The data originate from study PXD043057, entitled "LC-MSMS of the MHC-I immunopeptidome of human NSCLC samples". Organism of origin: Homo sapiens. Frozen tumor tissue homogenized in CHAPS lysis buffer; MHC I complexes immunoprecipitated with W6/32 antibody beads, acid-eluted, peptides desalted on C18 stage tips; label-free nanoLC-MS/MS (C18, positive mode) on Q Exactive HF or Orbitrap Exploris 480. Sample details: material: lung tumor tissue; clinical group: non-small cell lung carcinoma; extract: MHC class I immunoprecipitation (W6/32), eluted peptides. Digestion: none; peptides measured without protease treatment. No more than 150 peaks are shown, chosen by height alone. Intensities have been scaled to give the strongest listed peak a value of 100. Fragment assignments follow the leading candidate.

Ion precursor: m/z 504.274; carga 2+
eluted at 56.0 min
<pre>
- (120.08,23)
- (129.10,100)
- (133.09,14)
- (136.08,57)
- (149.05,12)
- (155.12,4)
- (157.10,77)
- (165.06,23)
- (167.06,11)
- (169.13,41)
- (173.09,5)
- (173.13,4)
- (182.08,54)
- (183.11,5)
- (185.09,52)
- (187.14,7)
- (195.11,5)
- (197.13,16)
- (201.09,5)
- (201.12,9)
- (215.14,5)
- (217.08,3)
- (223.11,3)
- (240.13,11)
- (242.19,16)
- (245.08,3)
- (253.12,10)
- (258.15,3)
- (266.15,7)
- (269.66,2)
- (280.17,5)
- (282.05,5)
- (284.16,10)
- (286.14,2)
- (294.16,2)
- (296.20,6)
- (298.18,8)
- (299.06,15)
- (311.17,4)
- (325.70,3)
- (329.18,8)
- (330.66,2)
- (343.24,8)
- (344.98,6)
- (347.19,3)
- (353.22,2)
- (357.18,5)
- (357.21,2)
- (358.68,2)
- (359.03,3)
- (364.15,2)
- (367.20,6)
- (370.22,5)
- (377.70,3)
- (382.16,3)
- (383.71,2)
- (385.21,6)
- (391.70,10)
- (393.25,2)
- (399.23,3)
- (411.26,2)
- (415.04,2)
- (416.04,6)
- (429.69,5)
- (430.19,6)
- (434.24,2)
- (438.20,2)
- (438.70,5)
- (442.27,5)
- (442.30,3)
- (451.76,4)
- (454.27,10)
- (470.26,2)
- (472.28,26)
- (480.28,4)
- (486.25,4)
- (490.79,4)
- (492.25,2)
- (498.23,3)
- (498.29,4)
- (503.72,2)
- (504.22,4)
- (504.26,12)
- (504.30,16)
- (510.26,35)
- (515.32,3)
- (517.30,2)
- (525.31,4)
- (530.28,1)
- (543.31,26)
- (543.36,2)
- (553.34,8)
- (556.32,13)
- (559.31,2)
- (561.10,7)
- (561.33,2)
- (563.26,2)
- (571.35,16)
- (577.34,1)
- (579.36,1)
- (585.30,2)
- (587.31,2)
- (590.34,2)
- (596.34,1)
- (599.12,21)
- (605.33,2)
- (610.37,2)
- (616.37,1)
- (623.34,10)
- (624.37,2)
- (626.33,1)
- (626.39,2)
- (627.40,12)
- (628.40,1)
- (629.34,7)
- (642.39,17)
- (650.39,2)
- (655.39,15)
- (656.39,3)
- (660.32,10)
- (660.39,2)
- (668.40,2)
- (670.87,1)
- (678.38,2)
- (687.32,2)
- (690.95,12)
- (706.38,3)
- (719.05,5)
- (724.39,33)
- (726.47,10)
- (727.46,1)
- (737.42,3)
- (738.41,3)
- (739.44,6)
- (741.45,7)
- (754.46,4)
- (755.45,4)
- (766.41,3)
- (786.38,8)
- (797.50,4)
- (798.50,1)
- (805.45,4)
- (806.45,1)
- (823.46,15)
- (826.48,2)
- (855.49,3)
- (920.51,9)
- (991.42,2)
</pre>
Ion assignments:
182.08  y1
253.12  y2
382.16  y3
510.26  y4
623.34  y5
724.39  y6
823.46  y7
920.51  y8
185.09  b2
284.16  b3
385.21  b4
498.29  b5
626.39  b6
826.48  b8
364.15  y3-H2O
492.25  y4-H2O
605.33  y5-H2O
706.38  y6-H2O
805.45  y7-H2O
451.76  y8-H2O(2+)
266.15  b3-H2O
367.20  b4-H2O
480.28  b5-H2O
737.42  b7-H2O
157.10  a2
357.21  a4
280.17  int PVT-H2O
298.18  int PVT
311.17  int KEA-H2O
329.18  int KEA
343.24  int TLK
411.26  int PVTL
442.27  int LKEA
442.30  int VTLK
472.28  int TLKE
668.40  int PVTLKE
136.08  imm Y
Putative peptide: SPVTLKEAY, probability 0.99
Molecular formula: C46H74N10O15
Calculated mass: 1006.5335 Da
Bond coverage: 8 of 8
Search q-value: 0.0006
Source protein: Terminal nucleotidyltransferase 5C (TENT5C, Q5VWP2)
Position in protein: 130-138